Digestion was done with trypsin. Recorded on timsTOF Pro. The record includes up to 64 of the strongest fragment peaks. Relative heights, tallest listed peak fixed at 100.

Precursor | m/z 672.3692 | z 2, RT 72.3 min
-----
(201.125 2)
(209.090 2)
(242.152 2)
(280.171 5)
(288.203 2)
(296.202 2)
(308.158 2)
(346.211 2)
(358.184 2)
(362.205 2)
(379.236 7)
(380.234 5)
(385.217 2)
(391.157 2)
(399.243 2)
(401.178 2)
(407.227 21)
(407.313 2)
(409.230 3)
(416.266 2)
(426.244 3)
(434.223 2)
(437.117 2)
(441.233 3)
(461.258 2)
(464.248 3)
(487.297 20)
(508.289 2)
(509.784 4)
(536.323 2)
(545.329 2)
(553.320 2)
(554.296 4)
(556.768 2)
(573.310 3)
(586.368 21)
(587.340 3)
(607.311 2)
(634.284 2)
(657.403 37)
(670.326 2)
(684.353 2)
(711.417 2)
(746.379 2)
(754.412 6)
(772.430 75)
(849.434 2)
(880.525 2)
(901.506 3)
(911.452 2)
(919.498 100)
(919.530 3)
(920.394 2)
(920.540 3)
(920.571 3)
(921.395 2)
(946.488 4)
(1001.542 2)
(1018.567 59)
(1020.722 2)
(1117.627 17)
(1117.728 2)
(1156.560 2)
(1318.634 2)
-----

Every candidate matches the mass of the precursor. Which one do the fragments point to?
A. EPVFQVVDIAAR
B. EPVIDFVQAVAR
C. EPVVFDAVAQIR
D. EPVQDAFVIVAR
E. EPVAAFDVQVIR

Answer: C

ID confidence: very high, 99%
Matched peaks: y2+ = 288.203 | y4+ = 487.297 | y5+ = 586.368 | y6+ = 657.403 | y7+ = 772.430 | y8+ = 919.498 | y9+ = 1018.567 | y9++ = 509.784 | y10+ = 1117.627 | y7-H2O+ = 754.412 | y9-NH3+ = 1001.542 | b2-H2O+ = 209.090 | b3-H2O+ = 308.158 | b4-H2O+ = 407.227 | b5-H2O+ = 554.296 | internal-VVF = 346.211